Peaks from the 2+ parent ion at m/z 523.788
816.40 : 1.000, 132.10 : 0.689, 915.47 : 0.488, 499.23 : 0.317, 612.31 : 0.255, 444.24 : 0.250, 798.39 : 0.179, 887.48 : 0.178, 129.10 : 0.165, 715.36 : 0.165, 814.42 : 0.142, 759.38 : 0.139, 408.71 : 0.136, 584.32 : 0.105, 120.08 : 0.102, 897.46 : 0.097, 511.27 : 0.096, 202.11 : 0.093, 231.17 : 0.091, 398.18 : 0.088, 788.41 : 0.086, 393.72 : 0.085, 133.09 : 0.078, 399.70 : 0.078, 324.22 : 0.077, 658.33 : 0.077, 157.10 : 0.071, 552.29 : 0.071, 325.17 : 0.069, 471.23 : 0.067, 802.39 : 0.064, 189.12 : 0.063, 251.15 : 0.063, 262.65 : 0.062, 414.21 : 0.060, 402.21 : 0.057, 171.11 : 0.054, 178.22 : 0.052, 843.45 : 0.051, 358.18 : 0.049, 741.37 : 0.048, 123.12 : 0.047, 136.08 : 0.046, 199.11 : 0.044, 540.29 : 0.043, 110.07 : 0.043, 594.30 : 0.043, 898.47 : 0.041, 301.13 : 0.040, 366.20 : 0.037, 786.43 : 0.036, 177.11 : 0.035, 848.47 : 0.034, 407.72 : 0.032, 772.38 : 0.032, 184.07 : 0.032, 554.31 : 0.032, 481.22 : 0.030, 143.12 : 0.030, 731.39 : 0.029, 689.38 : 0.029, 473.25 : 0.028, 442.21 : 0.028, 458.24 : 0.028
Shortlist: {"TPYHIFGVL": "99%"}
Calculated mass: 1045.5597 Da
Intensity explained: 75%
Bonds covered: 6 of 8
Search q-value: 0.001
Source protein: C3a anaphylatoxin chemotactic receptor (C3AR1, Q16581)
Species: Homo sapiens
Measured neutral mass: 1045.561 Da
Order not shown by the fragments: T1-P2, Y3-H4
Peak annotations: 132.10 -> y1; 231.17 -> y2; 848.47 -> y7; 199.11 -> b2; 499.23 -> b4; 612.31 -> b5; 759.38 -> b6; 816.40 -> b7; 408.71 -> b7^2; 915.47 -> b8; 458.24 -> b8^2; 481.22 -> b4-H2O; 594.30 -> b5-H2O; 741.37 -> b6-H2O; 798.39 -> b7-H2O; 399.70 -> b7-H2O^2; 897.46 -> b8-H2O; 171.11 -> a2; 471.23 -> a4; 584.32 -> a5; 731.39 -> a6; 788.41 -> a7; 887.48 -> a8; 129.10 -> int. GV-CO; 157.10 -> int. GV; 251.15 -> int. HI; 301.13 -> int. YH; 398.18 -> int. PYH; 414.21 -> int. YHI; 511.27 -> int. PYHI; 658.33 -> int. PYHIF; 715.36 -> int. PYHIFG; 110.07 -> H immonium; 120.08 -> F immonium; 136.08 -> Y immonium

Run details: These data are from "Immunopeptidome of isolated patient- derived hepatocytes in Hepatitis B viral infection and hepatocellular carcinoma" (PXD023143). The sample comes from Homo sapiens. Sample conditions: extract: HLA-I bound peptides (immunoprecipitation). These are peptides measured without any protease digest. Tandem mass spectra were obtained on Orbitrap Fusion Lumos by means of HCD fragmentation.